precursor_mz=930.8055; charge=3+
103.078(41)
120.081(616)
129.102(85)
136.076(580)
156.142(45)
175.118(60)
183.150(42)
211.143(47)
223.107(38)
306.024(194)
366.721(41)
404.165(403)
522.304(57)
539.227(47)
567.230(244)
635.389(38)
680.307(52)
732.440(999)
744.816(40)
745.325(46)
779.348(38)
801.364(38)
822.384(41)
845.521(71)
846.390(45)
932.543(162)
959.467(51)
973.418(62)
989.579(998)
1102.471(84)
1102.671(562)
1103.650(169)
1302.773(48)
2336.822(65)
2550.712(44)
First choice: C(pyrocam)LFYYKDEKEESILGSIPLLSFR, medium, 70%; another sequence or form, very low, 30%
Assignments:
103.078(41) "?"
120.081(616) "imm(F)"
129.102(85) "?"
136.076(580) "imm(Y)"
156.142(45) "?"
175.118(60) "y1"
183.150(42) "int IP-CO"
211.143(47) "int IP"
223.107(38) "?"
306.024(194) "?"
366.721(41) "y6^2"
404.165(403) "b3"
522.304(57) "y4"
539.227(47) "?"
567.230(244) "b4"
635.389(38) "y5"
680.307(52) "b10^2"
732.440(999) "y6"
744.816(40) "b11^2"
745.325(46) "?"
779.348(38) "?"
801.364(38) "?"
822.384(41) "?"
845.521(71) "y7"
846.390(45) "?"
932.543(162) "y8"
959.467(51) "?"
973.418(62) "b7"
989.579(998) "y9"
1102.471(84) "b8"
1102.671(562) "y10"
1103.650(169) "?"
1302.773(48) "y12"
2336.822(65) "?"
2550.712(44) "?"

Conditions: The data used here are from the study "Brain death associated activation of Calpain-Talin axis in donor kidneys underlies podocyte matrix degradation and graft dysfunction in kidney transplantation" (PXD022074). The sample was prepared from Homo sapiens. The sample: run type: fraction series; material: kidney cortex biopsy, pooled; fraction: gel slice 06. Digest: trypsin. Tandem mass spectra were obtained on Q Exactive HF.